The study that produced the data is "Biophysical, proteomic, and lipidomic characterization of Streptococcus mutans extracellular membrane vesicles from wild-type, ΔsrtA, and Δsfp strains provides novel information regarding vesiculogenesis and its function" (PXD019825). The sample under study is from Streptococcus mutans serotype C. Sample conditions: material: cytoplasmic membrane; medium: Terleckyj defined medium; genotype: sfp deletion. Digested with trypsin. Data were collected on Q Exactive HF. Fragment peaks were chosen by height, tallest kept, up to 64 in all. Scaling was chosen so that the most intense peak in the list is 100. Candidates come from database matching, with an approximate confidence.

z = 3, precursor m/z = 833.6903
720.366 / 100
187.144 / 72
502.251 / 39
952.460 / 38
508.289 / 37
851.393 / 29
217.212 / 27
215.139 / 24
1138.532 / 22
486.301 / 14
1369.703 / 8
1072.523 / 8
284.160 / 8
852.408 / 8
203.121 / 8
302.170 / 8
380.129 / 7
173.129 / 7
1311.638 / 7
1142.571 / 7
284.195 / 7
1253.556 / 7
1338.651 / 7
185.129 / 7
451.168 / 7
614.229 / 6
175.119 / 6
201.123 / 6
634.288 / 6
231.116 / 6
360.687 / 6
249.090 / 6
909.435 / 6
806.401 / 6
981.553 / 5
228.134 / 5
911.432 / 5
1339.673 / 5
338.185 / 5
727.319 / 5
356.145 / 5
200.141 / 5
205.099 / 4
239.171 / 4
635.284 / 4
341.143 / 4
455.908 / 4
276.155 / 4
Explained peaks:
m/z 173.129: internal-LS-CO
m/z 175.119: y1
m/z 201.123: internal-LS
m/z 249.090: b2
m/z 338.185: y2
m/z 360.687: y6 2+
m/z 380.129: b3
m/z 451.168: b4
m/z 508.289: y4
m/z 614.229: b5
m/z 720.366: y6
m/z 727.319: b6
m/z 851.393: y7
m/z 952.460: y8
m/z 1138.532: y9
m/z 1253.556: y10
Candidates:
* TM(ox)MAYLSSSGNSDWTMPDGLYR: 0.85
* TMM(ox)AYLSSSGNSDWTMPDGLYR: 0.10
The site of the modification is ambiguous.
Modified residues: oxidation on M2 | Chemical formula: C106H159N27O37S3 | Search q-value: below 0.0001 | Protein's organism: Streptococcus mutans | Neutral mass: 2498.049 Da